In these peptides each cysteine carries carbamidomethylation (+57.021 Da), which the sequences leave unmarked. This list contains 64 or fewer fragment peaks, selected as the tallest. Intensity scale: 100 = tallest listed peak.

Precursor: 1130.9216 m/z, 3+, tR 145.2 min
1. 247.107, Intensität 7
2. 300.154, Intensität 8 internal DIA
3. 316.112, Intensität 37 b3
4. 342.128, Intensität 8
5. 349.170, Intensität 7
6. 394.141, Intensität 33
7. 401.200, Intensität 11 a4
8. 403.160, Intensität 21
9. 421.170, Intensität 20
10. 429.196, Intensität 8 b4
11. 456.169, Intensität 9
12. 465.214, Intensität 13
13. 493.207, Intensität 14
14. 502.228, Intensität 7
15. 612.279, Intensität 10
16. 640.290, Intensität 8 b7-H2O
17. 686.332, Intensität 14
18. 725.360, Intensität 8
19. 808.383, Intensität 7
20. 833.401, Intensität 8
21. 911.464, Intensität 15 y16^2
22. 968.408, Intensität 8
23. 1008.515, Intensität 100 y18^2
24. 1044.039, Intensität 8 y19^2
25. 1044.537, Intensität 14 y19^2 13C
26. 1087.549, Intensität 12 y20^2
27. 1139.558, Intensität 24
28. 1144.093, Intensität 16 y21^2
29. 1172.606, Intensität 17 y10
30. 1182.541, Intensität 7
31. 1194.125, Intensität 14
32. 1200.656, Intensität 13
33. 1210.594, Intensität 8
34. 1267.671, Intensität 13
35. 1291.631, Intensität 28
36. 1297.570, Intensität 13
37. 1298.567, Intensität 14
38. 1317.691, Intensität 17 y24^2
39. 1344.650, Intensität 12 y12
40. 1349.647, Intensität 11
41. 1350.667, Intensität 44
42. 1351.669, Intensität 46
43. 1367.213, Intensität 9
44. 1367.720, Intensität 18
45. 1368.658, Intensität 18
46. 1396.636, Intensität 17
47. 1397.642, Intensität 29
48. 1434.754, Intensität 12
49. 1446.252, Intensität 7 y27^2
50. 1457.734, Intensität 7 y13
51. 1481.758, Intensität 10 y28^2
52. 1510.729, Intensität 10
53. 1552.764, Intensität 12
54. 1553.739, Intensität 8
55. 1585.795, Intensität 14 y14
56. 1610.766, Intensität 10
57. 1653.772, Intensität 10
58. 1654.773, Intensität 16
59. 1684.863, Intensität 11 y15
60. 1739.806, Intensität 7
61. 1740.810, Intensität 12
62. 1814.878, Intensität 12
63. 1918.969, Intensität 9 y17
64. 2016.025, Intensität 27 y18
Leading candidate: AEDIASAVTFVLSAPPHVQIGDVQMRPVEQVS - secure
Elemental formula: C149H240N40O48S; Theoretical neutral mass: 3389.7289 Da; Intensity explained: 37%; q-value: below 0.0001; From protein: Dehydrogenase/reductase SDR family member 11 (DHRS11, A0A671YFM2); Location: 224-255; Species: Sparus aurata; Residues the ladder does not order: A1-D3, S6-V8, T9-V11, G21-D22, V23-S32
Likely co-fragmented peptide: SYIEGYVPSQADVAVFDAISAAPSADLCHALR/3 at m/z 1131.89, with y10 1139.558, y11 1210.594, y13 1368.658, y17 1814.878

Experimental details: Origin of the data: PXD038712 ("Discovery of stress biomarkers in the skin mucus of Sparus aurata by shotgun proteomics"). The sample was taken from Sparus aurata. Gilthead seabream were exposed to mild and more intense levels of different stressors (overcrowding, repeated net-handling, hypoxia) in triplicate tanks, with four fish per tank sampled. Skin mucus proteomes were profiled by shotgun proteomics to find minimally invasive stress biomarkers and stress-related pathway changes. The sample: material: skin mucus; treatment: hypoxia. The digesting enzyme was trypsin. Acquisition instrument: Q Exactive.